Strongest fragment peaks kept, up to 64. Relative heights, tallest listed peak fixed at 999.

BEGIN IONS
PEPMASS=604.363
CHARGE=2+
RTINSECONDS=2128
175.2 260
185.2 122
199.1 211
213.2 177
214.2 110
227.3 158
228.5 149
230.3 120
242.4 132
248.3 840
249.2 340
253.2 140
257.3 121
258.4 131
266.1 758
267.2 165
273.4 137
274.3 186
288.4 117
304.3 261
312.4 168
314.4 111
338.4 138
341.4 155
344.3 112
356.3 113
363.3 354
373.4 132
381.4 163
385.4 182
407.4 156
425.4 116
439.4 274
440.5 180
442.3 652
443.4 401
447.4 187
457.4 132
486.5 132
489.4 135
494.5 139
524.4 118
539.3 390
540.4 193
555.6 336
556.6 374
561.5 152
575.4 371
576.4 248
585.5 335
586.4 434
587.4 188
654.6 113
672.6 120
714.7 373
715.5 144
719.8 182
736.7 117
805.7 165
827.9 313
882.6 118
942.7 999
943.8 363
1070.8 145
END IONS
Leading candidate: HKDIDILVVR
Conf.: almost certain
Modified residues: none
Theoretical neutral mass: 1206.7085 Da
Explained intensity: 37%
Backbone bonds with an ion: 8 of 9
Protein's organism: Mus musculus
Marked peaks: 942.7 is y8; 248.3 is b2-H2O; 266.1 is b2; 714.7 is y6; 943.8 is y8 iso1; 363.3 is b3-H2O; 827.9 is y7; 175.2 is y1; 274.3 is y2; 381.4 is b3; 1070.8 is y9; 715.5 is y6 iso1; 494.5 is b4; 373.4 is y3; 486.5 is y4; 257.3 is y2-NH3; 356.3 is y3-NH3

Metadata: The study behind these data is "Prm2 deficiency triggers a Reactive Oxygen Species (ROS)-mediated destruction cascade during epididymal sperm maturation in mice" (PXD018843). The sample material stems from Mus musculus. Digestion: trypsin. Instrument and fragmentation method: LTQ Orbitrap Elite, CID. Fragments were measured at unit resolution, so match them within 0.5 m/z.